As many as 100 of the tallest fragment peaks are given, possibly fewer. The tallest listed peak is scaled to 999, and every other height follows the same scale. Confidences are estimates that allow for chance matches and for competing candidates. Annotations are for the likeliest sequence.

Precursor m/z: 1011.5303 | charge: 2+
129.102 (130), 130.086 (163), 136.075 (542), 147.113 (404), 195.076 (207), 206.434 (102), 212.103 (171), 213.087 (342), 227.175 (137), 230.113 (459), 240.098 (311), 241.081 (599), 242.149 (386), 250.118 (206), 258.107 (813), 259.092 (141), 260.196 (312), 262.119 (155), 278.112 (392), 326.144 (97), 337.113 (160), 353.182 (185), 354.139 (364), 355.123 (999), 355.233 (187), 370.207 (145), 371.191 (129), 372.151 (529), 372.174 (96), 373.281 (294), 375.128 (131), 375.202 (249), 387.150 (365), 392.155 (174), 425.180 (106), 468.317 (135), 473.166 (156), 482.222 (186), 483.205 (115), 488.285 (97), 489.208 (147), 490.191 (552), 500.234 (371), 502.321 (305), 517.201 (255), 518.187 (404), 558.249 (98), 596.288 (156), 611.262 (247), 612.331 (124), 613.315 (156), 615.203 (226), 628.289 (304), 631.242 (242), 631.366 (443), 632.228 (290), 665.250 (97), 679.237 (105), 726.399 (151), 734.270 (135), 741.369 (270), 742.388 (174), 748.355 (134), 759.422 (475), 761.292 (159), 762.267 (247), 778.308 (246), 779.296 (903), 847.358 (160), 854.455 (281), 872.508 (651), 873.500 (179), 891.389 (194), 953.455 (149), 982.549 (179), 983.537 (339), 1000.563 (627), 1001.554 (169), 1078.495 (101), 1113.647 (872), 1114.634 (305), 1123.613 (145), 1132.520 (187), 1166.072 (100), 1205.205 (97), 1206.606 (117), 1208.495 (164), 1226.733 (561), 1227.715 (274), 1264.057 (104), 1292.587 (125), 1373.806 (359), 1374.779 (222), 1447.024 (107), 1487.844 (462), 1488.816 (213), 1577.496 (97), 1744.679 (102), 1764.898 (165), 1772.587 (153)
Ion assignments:
y(1): 147.113
y(2): 260.196
y(3): 373.281
y(4): 502.321
y(5): 631.366
y(6): 759.422
y(7): 872.508
y(8): 1000.563
y(9): 1113.647
y(10): 1226.733
y(11): 1373.806
y(12): 1487.844
b(2): 258.107
b(3): 372.151
y(1)-H2O: 129.102
y(1)-NH3: 130.086
y(8)-H2O: 982.549
y(8)-NH3: 983.537
b(2)-H2O: 240.098
b(2)-NH3: 241.081
b(3)-H2O: 354.139
b(3)-NH3: 355.123
b(4)-H2O: 517.201
b(4)-NH3: 518.187
b(5)-H2O: 631.242
b(5)-NH3: 632.228
b(6)-H2O: 778.308
b(6)-NH3: 779.296
b(7)-H2O: 891.389
a(2): 230.113
internal LL: 227.175
internal LQ: 242.149
internal NY-CO: 250.118
internal EE: 259.092
internal NF: 262.119
internal NY: 278.112
internal LQE-H2O: 353.182
internal LLQ: 355.233
internal QLQ: 370.207
internal LQE: 371.191
internal EEL: 372.174
internal NFL: 375.202
internal QEE: 387.150
internal NYN: 392.155
internal YNF: 425.180
internal LLQL: 468.317
internal NFLL: 488.285
internal LQEE: 500.234
immonium Y: 136.075
Shortlist: {"QENYNFLLQLQEELLK": "near certain"}
Modified residues: none; Elemental formula: C92H144N22O29; Bonds covered: 14 of 15; Source protein: FACT complex subunit SPT16 (SUPT16H, Q9Y5B9); Position in protein: 299-314; Species: Homo sapiens

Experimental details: The analysed material came from Homo sapiens. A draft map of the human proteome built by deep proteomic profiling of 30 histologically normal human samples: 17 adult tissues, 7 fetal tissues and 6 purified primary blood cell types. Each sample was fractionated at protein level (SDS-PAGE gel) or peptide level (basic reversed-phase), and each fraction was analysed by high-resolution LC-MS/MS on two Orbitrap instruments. Conditions of this sample: clinical group: histologically normal; time: adult; material: B cells; extract: basic reversed-phase peptide fractionation; method: basic reversed-phase fractionation, LTQ Orbitrap Elite; fraction: 04. Fragmentation was done with HCD.